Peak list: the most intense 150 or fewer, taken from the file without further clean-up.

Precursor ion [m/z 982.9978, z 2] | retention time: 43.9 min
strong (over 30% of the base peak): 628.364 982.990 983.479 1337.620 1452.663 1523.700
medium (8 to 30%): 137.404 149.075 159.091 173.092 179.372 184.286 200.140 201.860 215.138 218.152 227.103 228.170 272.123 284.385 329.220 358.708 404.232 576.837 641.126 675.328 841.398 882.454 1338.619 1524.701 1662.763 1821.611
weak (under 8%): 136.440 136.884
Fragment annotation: 159.091 imm W, 173.092 internal-TA, 200.140 y2-H2O, 215.138 internal-TL, 218.152 y2, 228.170 b2, 329.220 b3, 404.232 y3, 628.364 b6, 1337.620 y12, 1338.619 y12 M+1, 1452.663 y13, 1523.700 y14, 1524.701 y14 M+1
Peptide matches:
1. VKTLADPFMAEDTAAWAK (0.90)
Theoretical neutral mass: 1963.9713 Da
Precursor mass error: +4.9 ppm
Matched intensity: 55%
Bond coverage: 7 of 17
Protein match: Oxidoreductase, NAD-binding domain protein (ANACAC_02141, B0MFP2)
Location: 29-46
Measured neutral mass: 1963.981 Da
Stretches of unproven order: V1-K2, P7-A15, A17-K18

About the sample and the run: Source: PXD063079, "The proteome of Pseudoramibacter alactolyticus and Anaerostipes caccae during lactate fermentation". The study covers Anaerostipes caccae and Pseudoramibacter alactolyticus. Recorded for this sample: material: cells; time: mid-exponential phase. The digestion used trypsin. Instrument: Q Exactive, HCD.